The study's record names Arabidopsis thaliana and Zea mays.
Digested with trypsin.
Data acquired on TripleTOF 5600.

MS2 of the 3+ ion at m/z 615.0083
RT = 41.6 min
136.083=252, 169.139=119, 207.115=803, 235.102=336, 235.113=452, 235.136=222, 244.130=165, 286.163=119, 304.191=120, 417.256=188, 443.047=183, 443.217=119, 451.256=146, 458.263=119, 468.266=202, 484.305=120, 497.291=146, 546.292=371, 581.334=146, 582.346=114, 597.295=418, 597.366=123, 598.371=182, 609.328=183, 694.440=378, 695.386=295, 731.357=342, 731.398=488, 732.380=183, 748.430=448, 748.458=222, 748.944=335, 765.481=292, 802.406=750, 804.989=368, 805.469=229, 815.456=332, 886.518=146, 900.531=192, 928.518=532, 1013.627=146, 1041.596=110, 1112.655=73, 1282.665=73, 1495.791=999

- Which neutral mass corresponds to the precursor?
  1842.003 Da, from (m/z − 1.00728) × 3.

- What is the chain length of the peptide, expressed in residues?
  The peptide has 16 residues.

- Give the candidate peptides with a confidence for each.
  AYLPVRDLIAGQEIER, very high, 99%

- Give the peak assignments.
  {"417.256": "y3", "546.292": "y4", "731.357": "y6", "802.406": "y7", "458.263": "y8^2+", "1495.791": "y13", "748.430": "y13^2+", "804.989": "y14^2+", "886.518": "y15^2+", "235.113": "b2", "815.456": "b7", "928.518": "b8", "1041.596": "b9", "1112.655": "b10", "286.163": "y2-H2O", "1282.665": "y11-NH3", "207.115": "a2", "900.531": "a8", "1013.627": "a9", "609.328": "precursor-NH3^3+", "468.266": "int PVRD", "694.440": "int PVRDLI", "748.944": "y13^2+ M+1"}